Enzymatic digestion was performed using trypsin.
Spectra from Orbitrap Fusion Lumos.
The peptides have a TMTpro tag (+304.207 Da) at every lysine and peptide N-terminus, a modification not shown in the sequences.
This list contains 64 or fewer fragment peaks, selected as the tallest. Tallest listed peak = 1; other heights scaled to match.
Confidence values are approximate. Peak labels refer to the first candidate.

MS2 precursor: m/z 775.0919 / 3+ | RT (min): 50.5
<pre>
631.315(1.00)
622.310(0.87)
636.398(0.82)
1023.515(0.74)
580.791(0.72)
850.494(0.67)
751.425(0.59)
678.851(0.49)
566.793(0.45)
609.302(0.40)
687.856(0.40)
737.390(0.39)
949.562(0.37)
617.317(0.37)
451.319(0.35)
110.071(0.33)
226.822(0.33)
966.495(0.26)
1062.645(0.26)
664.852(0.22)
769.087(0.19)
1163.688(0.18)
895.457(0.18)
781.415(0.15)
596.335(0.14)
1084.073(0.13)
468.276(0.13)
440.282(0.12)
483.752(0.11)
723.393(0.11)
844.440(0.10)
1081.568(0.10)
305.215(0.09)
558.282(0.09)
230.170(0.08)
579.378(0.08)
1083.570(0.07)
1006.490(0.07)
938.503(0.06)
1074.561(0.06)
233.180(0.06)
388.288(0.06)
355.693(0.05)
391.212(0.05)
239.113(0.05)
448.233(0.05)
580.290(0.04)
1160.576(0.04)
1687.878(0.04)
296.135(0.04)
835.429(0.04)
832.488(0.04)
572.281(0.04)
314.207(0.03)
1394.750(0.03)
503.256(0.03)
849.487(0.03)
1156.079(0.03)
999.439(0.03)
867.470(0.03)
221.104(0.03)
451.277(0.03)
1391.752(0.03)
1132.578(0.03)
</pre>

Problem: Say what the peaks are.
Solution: 451.32 y1, 579.38 y2, 636.40 y3, 751.43 y4, 850.49 y5, 949.56 y6, 1062.65 y7, 1163.69 y8, 468.28 b1, 596.34 b2, 781.42 b5, 895.46 b6, 966.50 b7, 1023.52 b8, 1160.58 b9, 580.79 b9++, 631.32 b10++, 687.86 b11++, 737.39 b12++, 1687.88 b14, 844.44 b14++, 1006.49 b8-NH3, 572.28 b9-NH3++, 622.31 b10-H2O++, 678.85 b11-H2O++, 835.43 b14-H2O++, 440.28 a1, 938.50 a7, 1132.58 a9, 769.09 precursor-H2O+++, 221.10 int(HT-H2O), 239.11 int(HT), 296.14 int(GHT), 314.21 int(TLV), 110.07 immonium H, 305.22 whole tag

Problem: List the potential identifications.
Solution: {"YQGGANAGHTLVVN[Deamidated]GQK": 0.99}

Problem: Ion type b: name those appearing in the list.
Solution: b1, b2, b5, b6, b7, b8, b9, b10, b11, b12 and b14.

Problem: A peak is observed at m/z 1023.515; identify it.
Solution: The identity of the m/z 1023.515 peak is b8: the first 8 residues (YQGGANAG), charge 1+.